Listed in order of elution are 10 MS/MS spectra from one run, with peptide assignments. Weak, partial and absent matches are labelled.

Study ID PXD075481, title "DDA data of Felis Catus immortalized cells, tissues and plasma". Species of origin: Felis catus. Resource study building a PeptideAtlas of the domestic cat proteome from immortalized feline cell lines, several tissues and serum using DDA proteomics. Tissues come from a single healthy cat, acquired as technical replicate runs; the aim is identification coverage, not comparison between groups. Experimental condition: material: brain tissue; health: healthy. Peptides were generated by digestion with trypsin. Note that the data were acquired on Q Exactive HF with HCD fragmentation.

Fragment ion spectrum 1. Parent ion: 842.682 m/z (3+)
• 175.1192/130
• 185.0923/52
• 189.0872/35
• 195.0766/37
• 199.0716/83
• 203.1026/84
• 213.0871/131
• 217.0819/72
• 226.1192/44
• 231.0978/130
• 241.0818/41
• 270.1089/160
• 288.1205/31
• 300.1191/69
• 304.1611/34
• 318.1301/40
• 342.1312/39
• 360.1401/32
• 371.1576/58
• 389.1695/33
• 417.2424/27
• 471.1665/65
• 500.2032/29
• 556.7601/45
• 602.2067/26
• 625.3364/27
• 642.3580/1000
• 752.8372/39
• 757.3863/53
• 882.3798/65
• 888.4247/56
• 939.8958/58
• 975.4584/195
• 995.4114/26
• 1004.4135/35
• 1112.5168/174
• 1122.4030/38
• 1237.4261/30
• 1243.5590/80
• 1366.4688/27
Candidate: ASETEEN(+0.98)GSDNFMHSMDPQLER as its M+1 isotope - 0.90
Calculated monoisotopic mass: 2524.0118 Da; Intensity explained: 94%; Cleavages seen: 15 of 21; Protein match: dynamin GTPase (DNM1, A0ABI8ADH2); Protein's organism: Felis catus; Order taken from the database: A1-E3, G8-D10, N11-F12, P18-Q19
Peak annotations:
175.12	y1
185.09	int. DP-CO
189.09	int. SE-CO
199.07	int. SE-H2O
203.10	int. ET-CO
213.09	int. DP
217.08	int. SE
226.12	int. PQ
231.10	int. ET
270.11	b3-H2O
288.12	b3
300.12	int. SET-H2O
304.16	y2
318.13	int. SET
342.13	int. ETE-H2O
360.14	int. ETE
371.16	b4-H2O
389.17	b4
417.24	y3
471.17	int. HSMD
500.20	b5-H2O
556.76	y9^2+
625.34	y5-NH3
642.36	y5
752.84	y12^2+
757.39	y6
882.38	y15^2+
888.42	y7
939.90	y16^2+
975.46	y8
995.41	y17-H2O^2+
1004.41	y17^2+
1112.52	y9
1243.56	y10

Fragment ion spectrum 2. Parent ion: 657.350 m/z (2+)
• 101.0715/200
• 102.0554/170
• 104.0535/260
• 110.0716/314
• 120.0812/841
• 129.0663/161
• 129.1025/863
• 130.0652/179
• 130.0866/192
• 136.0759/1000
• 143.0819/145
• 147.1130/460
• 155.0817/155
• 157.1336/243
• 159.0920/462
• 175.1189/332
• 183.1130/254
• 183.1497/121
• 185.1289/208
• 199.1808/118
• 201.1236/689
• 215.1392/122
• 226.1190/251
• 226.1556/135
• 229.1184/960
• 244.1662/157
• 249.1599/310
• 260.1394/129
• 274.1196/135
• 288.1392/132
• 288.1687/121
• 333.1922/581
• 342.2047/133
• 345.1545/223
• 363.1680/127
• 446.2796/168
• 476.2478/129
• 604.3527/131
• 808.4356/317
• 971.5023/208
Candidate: IDIYGFSALWK as its M+1 isotope - 0.99
Calculated monoisotopic mass: 1311.6863 Da; Intensity explained: 64%; Cleavages seen: 7 of 10; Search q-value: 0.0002; Protein match: Peflin (LGALS3, A0ABI8A6P9); Protein's organism: Felis catus; Order taken from the database: I1-D2, G5-F6, S7-A8
Peak annotations:
120.08	Imm-F
129.10	y1-H2O
130.09	y1-NH3
136.08	Imm-Y
147.11	y1
157.13	int. AL-CO
159.09	Imm-W
185.13	int. AL
201.12	a2
229.12	b2
333.19	y2
342.20	b3
363.17	int. GFSA
446.28	y3
604.35	y5
808.44	y7
971.50	y8

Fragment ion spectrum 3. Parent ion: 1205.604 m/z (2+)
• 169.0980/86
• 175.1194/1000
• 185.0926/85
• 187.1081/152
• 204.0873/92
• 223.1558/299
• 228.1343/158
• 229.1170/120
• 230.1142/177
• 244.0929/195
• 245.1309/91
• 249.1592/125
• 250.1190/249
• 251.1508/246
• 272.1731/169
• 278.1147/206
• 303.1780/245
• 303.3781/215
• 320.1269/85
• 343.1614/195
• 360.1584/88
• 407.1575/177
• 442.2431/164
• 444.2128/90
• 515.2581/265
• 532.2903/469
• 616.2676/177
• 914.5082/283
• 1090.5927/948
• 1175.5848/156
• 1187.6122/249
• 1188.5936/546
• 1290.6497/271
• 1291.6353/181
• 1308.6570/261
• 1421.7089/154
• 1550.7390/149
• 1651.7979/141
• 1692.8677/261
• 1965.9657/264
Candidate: DVQTPFAVELEVLEGHEPDAGR as its M+2 isotope - 0.85
Calculated monoisotopic mass: 2407.1656 Da; Intensity explained: 26%; Cleavages seen: 7 of 21; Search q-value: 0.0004; Protein match: Acyl-CoA thioesterase 2 (LOC101092274, A0ABI8A1C5); Protein's organism: Felis catus; Order taken from the database: D1-Q3, P5-V8, L10-E17, P18-D19, A20-G21
Peak annotations:
175.12	y1
187.11	a2
244.09	int. DAG
303.18	y3
343.16	b3
444.21	b4
515.26	y5
1421.71	y13
1550.74	y14

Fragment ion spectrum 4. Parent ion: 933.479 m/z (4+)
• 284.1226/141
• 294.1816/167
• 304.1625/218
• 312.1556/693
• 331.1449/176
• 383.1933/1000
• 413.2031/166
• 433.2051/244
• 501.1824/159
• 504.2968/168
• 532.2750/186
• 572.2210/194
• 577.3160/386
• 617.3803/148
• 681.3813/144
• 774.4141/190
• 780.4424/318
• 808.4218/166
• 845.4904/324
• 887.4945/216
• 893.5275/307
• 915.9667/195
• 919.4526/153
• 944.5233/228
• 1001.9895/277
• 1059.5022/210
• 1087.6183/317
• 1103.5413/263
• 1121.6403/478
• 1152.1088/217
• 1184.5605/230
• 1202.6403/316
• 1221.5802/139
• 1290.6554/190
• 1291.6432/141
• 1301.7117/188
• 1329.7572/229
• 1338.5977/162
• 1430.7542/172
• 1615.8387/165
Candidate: IYPHGLVLLDLQSYDGDSQGQEVDSLLNKVEER as its M+1 isotope - 0.95
Calculated monoisotopic mass: 3728.8533 Da; Intensity explained: 49%; Cleavages seen: 18 of 32; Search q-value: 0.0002; Protein match: PABS domain-containing protein (SMS, A0ABI7VXD0); Protein's organism: Felis catus; Order taken from the database: I1-L6, L9-D10, L11-Q12, S13-Y14, G16-D17, S18-Q19, G20-Q21, S25-L26, N28-K29, E32-R33
Peak annotations:
304.16	y2
433.21	y3
504.30	int. PHGLV
532.28	y4
617.38	int. PHGLVL
681.38	b6
774.41	y6
780.44	b7
808.42	y14^2+
887.49	y7
893.53	b8
915.97	y16^2+
1001.99	y18^2+
1059.50	y19^2+
1087.62	y9
1121.64	b10
1184.56	y21^2+
1202.64	y10
1301.71	y11
1430.75	y12
1615.84	y14

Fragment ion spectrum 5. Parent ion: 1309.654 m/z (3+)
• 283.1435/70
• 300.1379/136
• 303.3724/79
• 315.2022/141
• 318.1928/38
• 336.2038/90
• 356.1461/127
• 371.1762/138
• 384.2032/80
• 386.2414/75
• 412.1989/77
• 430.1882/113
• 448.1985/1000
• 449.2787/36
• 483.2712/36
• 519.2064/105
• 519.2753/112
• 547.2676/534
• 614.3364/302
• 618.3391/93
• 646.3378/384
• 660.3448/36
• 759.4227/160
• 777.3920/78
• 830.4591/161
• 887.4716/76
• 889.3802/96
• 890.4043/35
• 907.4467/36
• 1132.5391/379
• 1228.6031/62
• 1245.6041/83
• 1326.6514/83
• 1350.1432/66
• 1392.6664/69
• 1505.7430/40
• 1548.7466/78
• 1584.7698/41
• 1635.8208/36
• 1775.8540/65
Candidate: YFHVVIAGPQ(+0.98)DSPFEGGTFKLELFLPEEYPMAAPK as its M+1 isotope - 0.90
Calculated monoisotopic mass: 3924.9325 Da; Intensity explained: 87%; Cleavages seen: 15 of 34; Protein match: Ubiquitin conjugating enzyme E2 N (UBE2N, A0ABI7ZMK5); Protein's organism: Felis catus; Order taken from the database: Y1-H3, P9-D11, S12-E22, P26-E28, P30-M31, A33-K35
Peak annotations:
283.14	a2
300.14	int. PMA
315.20	y3
336.20	int. HVV
356.15	int. PEE
371.18	int. PMAA
384.20	int. FHV
386.24	y4
430.19	b3-H2O
448.20	b3
483.27	int. FHVV
519.21	int. PEEY
519.28	a4
547.27	b4
614.34	y6
618.34	a5
646.34	b5
759.42	b6
777.39	y7
830.46	b7
887.47	b8
1132.54	y10
1228.60	b11
1245.60	y11
1392.67	y12
1505.74	y13
1548.75	y28^2+

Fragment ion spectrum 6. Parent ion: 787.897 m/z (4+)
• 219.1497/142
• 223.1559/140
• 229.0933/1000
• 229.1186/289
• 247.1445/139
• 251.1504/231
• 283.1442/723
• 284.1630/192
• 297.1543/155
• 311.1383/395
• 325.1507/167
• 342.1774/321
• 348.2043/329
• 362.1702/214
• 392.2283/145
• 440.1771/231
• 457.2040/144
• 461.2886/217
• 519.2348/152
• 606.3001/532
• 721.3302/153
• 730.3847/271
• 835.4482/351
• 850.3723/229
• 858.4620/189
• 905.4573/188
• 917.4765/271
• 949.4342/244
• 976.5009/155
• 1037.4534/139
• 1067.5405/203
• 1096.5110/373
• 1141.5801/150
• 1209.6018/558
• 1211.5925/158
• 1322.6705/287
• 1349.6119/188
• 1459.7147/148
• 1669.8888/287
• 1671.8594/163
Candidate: NNIDVFYFSTLYPLHILFVEDGKMDR as its M+2 isotope - 0.99
Calculated monoisotopic mass: 3145.5583 Da; Intensity explained: 79%; Cleavages seen: 13 of 25; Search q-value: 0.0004; Protein match: AP complex subunit beta (AP1B1, A0ABI7ZF95); Protein's organism: Felis catus; Order taken from the database: V5-F8, S9-Y12, P13-L14, G22-R26
Peak annotations:
219.15	int. VF-CO
223.16	int. LH-CO
229.09	b2
229.12	int. ID
247.14	int. VF
251.15	int. LH
283.14	int. FY-CO
311.14	int. FY
325.15	b3-NH3
342.18	b3
348.20	int. PLH
362.17	int. DVF
440.18	b4-NH3
457.20	b4
461.29	int. PLHI
606.30	y5
721.33	y6
730.38	y12^2+
835.45	y14^2+
850.37	y7
949.43	y8
1067.54	y18^2+
1096.51	y9
1209.60	y10
1322.67	y11
1459.71	y12
1669.89	y14

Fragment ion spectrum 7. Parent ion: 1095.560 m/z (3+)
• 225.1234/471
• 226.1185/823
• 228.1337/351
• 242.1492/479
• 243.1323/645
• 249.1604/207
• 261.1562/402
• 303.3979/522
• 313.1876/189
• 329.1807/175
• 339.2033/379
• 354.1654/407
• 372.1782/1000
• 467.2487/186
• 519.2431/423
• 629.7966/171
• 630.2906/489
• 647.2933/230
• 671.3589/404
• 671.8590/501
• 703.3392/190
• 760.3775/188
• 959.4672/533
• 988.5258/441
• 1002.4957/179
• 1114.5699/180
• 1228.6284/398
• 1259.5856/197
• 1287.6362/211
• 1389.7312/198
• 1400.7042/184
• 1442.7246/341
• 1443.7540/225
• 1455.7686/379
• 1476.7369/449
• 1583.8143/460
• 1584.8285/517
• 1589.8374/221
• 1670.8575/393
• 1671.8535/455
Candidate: ELELVEDVWRGEAQDLLSQIAQLQEENK as its M+2 isotope - 0.70 or ELELVEDVWRGEAQ(+0.98)DLLSQIAQLQEENK as its M+1 isotope - 0.15
Either deamidation, or the instrument picked a heavier isotope.
Protein match: RILP-like protein 1 (RILPL1, A0ABI7ZPG8); Protein's organism: Felis catus
Peak annotations, assuming the first:
225.12	b2-H2O
243.13	b2
261.16	y2
313.19	int. QIA
329.18	int. LSQ
354.17	b3-H2O
372.18	b3
467.25	b4-H2O
519.24	y4
647.29	y5
760.38	y6
959.47	y8
1287.64	y11
1400.70	y12

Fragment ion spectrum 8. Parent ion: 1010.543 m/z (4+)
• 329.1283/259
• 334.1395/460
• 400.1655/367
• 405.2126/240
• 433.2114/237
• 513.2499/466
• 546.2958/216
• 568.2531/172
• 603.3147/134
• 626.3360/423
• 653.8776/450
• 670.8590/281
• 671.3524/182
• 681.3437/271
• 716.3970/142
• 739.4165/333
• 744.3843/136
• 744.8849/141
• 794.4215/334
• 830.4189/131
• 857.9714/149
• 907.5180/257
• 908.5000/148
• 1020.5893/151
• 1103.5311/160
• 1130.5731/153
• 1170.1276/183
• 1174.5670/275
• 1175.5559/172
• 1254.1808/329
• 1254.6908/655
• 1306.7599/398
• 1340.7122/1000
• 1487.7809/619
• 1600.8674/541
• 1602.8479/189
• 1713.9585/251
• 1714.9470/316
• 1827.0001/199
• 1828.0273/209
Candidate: FADVLGLEEEALGSVPAPAC(+57.02)ALLLLFPLTAQHENFRK as its M+2 isotope - 0.90
Calculated monoisotopic mass: 4036.1132 Da; Intensity explained: 70%; Cleavages seen: 16 of 36; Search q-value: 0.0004; Protein match: Ubiquitin carboxyl-terminal hydrolase (UCHL1, A0ABI7ZPN9); Protein's organism: Felis catus; Order taken from the database: F1-D3, L12-V15, P16-A17, P18-L22, P27-L28, T29-Q31, H32-K37
Peak annotations:
329.13	int. PAC(+57.02)
334.14	b3
400.17	int. APAC(+57.02)
405.21	a4
433.21	b4
513.25	int. PAC(+57.02)AL
546.30	b5
568.25	int. PAPAC(+57.02)A
603.31	b6
626.34	int. PAC(+57.02)ALL
670.86	y11^2+
716.40	b7
744.38	y12^2+
744.88	y12^2+ isotope
830.42	y6
1103.53	b10
1130.57	y9
1170.13	y20^2+
1174.57	b11
1254.18	y22^2+
1254.69	y22^2+ isotope
1340.71	y11
1487.78	y12
1600.87	y13
1713.96	y14
1827.00	y15

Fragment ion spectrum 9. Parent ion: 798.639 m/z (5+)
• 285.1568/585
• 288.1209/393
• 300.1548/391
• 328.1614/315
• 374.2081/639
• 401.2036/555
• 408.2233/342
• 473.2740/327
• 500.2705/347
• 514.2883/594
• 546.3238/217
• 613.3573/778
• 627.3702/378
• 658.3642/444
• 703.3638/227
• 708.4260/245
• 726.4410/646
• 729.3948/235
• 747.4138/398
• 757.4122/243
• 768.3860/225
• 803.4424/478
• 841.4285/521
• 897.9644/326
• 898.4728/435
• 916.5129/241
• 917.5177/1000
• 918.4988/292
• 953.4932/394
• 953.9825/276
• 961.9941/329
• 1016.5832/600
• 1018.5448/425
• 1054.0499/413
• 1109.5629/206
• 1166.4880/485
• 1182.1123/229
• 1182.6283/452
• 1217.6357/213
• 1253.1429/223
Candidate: ILTDALVPYLVGQVAAGAQALQLFESHAGHLGPQLFNK as its M+2 isotope - 0.85
Calculated monoisotopic mass: 3986.1418 Da; Intensity explained: 70%; Cleavages seen: 15 of 37; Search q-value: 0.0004; Protein match: Uroporphyrinogen decarboxylase (UROD, A0ABI7ZV93); Protein's organism: Felis catus; Order taken from the database: I1-A5, P8-V14, G17-Q19, F24-E25, S26-H30, G32-L35, F36-K38
Peak annotations:
285.16	int. VGQ
288.12	int. TDA
300.15	int. DAL
328.16	int. AGAQ
374.21	int. PYL
401.20	int. LTDA
408.22	y3
473.27	int. LVPY
514.29	b5
627.37	b6
703.36	y13^2+
708.43	b7-H2O
726.44	b7
729.39	y6-NH3
803.44	y7
841.43	y15^2+
897.96	y16^2+
898.47	y16^2+ isotope
916.51	y8
917.52	y8 isotope
953.49	y17-NH3^2+
961.99	y17^2+
1018.54	y18^2+
1054.05	y19^2+
1109.56	y20-NH3^2+
1182.11	y22^2+
1217.64	y23^2+
1253.14	y24^2+

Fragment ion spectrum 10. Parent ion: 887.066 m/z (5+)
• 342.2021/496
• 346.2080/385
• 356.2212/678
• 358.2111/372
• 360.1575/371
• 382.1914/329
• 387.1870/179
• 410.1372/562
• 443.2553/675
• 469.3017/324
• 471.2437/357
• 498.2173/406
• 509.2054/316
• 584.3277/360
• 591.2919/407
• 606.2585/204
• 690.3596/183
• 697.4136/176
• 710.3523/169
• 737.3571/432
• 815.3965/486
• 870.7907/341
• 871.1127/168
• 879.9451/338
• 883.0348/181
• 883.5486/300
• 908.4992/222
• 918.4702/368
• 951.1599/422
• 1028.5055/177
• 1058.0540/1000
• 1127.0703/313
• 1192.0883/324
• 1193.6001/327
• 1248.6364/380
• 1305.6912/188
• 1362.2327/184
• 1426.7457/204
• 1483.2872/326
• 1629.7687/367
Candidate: TLIDMYVEGTLDLLELIIMHPFLKPDDQQKEVVNMAQK as its M+3 isotope - 0.90
Calculated monoisotopic mass: 4427.2831 Da; Intensity explained: 62%; Cleavages seen: 11 of 37; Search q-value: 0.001; Protein match: glutathione transferase (GSTA4, A0ABI7YEF1); Protein's organism: Felis catus; Order taken from the database: T1-D4, M5-Y6, V7-L14, E15-I17, M19-H20, P21-K24, P25-K30, E31-V32, N34-M35, A36-K38
Peak annotations:
342.20	int. LID
346.21	y3
358.21	int. PFL
360.16	int. IDM
382.19	int. IMH
387.19	int. VEGT
410.14	int. DMY
443.26	b4
469.30	int. LLEL
471.24	int. DLLE
509.21	int. DMYV
591.29	y5
690.36	y6
737.36	b6
815.40	y14^2+
918.47	y8
951.16	y24^3+
1058.05	y18^2+
1192.09	y20^2+
1248.64	y21^2+
1629.77	y14